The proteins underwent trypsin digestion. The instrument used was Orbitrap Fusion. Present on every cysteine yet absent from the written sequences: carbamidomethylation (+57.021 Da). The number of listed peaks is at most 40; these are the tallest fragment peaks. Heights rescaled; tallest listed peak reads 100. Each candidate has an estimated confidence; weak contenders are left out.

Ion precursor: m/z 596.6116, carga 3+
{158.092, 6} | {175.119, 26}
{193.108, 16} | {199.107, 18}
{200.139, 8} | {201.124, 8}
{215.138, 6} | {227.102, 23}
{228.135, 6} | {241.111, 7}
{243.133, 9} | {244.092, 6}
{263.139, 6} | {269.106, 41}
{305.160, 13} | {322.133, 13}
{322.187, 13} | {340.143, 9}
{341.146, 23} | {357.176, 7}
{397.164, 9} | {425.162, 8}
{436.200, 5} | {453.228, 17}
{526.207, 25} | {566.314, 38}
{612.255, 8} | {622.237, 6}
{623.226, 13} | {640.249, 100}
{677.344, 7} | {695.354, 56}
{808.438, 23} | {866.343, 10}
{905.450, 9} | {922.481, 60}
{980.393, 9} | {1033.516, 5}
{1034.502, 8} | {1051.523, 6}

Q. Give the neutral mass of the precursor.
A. It is 1786.813 Da, since (m/z − 1.00728) × 3 gives that value.

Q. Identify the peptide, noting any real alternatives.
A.
1. HMAGENPENIELMFR (0.99)

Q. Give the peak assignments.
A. 158.09 -> y1-NH3; 175.12 -> y1; 199.11 -> int(PE-CO); 200.14 -> int(NI-CO); 215.14 -> int(IE-CO); 227.10 -> int(PE); 228.14 -> int(NI); 241.11 -> a2; 243.13 -> int(IE); 244.09 -> int(EN); 269.11 -> b2; 305.16 -> y2-NH3; 322.13 -> b3-H2O; 322.19 -> y2; 340.14 -> b3; 341.15 -> int(ENP); 357.18 -> int(ENI); 397.16 -> b4; 425.16 -> b8-NH3^2; 436.20 -> y3-NH3; 453.23 -> y3; 526.21 -> b5; 566.31 -> y4; 612.26 -> a6; 622.24 -> b6-H2O; 623.23 -> b6-NH3; 640.25 -> b6; 677.34 -> y5-H2O; 695.35 -> y5; 808.44 -> y6; 866.34 -> b8; 905.45 -> y7-NH3; 922.48 -> y7; 980.39 -> b9; 1033.52 -> y8-H2O; 1034.50 -> y8-NH3; 1051.52 -> y8

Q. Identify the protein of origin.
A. Mandelate racemase/muconate lactonizing enzyme family protein (SPOA0428, Q5LKF3, Ruegeria pomeroyi), residues 61 to 75.

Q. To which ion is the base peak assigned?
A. m/z 640.249 represents b6, namely the first 6 residues (HMAGEN), charge 1+.